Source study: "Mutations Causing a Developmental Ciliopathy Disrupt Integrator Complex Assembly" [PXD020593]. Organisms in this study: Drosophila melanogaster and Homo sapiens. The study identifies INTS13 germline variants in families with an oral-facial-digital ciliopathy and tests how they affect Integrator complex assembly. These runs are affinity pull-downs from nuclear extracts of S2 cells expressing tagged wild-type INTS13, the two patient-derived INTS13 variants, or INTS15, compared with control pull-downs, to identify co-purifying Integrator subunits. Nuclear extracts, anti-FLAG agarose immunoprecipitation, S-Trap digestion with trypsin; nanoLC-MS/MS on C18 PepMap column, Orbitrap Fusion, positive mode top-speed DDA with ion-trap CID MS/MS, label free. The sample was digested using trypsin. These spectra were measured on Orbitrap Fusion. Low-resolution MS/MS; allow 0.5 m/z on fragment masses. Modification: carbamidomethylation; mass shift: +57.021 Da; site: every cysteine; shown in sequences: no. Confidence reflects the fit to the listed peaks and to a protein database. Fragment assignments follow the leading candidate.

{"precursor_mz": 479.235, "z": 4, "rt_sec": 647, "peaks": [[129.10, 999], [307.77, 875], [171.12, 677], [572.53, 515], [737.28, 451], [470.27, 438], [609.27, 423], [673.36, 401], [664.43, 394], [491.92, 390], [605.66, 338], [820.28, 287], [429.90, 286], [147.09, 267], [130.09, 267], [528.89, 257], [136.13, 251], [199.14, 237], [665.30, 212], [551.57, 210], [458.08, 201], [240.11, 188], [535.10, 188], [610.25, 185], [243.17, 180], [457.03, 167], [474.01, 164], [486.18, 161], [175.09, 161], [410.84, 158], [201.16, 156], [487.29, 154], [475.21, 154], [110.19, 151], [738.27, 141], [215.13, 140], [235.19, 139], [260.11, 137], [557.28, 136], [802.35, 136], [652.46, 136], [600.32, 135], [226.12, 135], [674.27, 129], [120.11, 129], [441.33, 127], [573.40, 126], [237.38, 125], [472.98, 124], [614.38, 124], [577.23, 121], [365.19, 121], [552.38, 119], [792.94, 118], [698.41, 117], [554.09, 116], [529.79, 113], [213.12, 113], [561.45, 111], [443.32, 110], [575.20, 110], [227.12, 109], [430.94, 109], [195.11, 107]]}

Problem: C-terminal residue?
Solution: Arginine (R).

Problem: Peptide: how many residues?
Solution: Length: 16 residues.

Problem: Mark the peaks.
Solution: 171.12 is a2, 175.09 is y1, 199.14 is b2, 215.13 is y2-17, 307.77 is y5^2+, 429.90 is y7^2+, 441.33 is b4, 491.92 is y12^3+, 528.89 is b9^2+, 605.66 is y15^3+, 609.27 is y10^2+, 614.38 is y5, 673.36 is y11^2+, 737.28 is y12^2+

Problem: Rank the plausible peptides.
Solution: VVLEKQDEDEDERPGR, very high, 99%

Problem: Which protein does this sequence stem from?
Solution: LD35215p (Dmel\CG2129, Q9W3J4, Drosophila melanogaster), residues 112 to 127.

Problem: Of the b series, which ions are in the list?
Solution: b2, b4 and b9.

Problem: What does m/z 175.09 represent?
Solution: Assignment for m/z 175.09: y1, i.e. the last residue (R), charge 1+.